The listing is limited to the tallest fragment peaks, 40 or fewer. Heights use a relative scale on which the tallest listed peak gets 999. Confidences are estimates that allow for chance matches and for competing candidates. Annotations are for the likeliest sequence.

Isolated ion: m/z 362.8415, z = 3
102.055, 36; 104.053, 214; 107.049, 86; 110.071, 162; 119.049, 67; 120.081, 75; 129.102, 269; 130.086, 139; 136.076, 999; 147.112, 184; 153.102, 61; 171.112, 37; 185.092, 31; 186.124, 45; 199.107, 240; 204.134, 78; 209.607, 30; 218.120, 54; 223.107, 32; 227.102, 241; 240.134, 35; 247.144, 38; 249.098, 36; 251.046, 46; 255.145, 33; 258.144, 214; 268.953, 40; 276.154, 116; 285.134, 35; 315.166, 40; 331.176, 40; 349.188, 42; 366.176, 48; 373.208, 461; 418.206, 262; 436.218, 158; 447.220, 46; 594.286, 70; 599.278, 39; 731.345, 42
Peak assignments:
147.112 y1 +K
276.154 y2 +E
373.208 y3 +P
186.124 b2 +KG
349.188 b3 +Y
436.218 b4 +S
599.278 b5 +Y
129.102 y1-H2O
130.086 y1-NH3
258.144 y2-H2O
331.176 b3-H2O
418.206 b4-H2O
209.607 b4-H2O++
199.107 int(PE-CO)
227.102 int(PE)
102.055 E immonium
136.076 Y immonium
Candidate: KGYSYDPEK
Est. probability: 99%
Modified residues: none | Monoisotopic mass: 1085.5029 Da | Mass error: -0.2 ppm | Share of listed intensity explained: 71% | Bond coverage: 7 of 8 | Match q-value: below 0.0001 | Protein: Solute-binding protein family 5 domain-containing protein (HMPREF9195_01701, A0AA87NNS8) | Position in protein: 408-416 | Stretches of unproven order: K1-G2

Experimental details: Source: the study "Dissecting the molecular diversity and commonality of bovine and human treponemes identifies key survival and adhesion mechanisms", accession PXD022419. Conditions of this sample: material: cell pellet. Proteolytic enzyme: trypsin. Acquisition was done on Q Exactive.